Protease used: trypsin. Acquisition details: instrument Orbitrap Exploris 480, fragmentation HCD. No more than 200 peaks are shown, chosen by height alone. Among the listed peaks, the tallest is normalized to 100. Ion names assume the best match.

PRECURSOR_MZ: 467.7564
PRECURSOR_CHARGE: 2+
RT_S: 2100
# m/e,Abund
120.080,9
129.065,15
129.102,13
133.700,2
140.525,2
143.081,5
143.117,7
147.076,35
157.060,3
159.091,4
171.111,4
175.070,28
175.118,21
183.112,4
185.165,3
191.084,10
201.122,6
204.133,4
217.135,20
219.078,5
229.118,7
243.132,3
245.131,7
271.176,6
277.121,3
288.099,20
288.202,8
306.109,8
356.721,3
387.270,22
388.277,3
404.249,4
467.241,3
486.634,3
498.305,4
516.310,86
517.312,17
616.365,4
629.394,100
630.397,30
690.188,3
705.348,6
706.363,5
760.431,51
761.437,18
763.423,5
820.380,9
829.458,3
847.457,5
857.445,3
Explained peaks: 175.118 y1; 288.202 y2; 387.270 y3; 516.310 y4; 629.394 y5; 760.431 y6; 847.457 y7; 175.070 b2; 306.109 b3; 271.176 y2-NH3; 498.305 y4-H2O; 829.458 y7-H2O; 157.060 b2-H2O; 288.099 b3-H2O; 147.076 a2; 191.084 SM-CO internal; 201.122 EV-CO internal; 217.135 ML-CO internal; 219.078 SM internal; 229.118 EV internal; 243.132 LE internal; 245.131 ML internal; 388.277 y3 isotope; 517.312 y4 isotope; 630.397 y5 isotope; 761.437 y6 isotope
Matches:
1. SSMLEVLR, very strong, 99%
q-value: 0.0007; Stretches of unproven order: none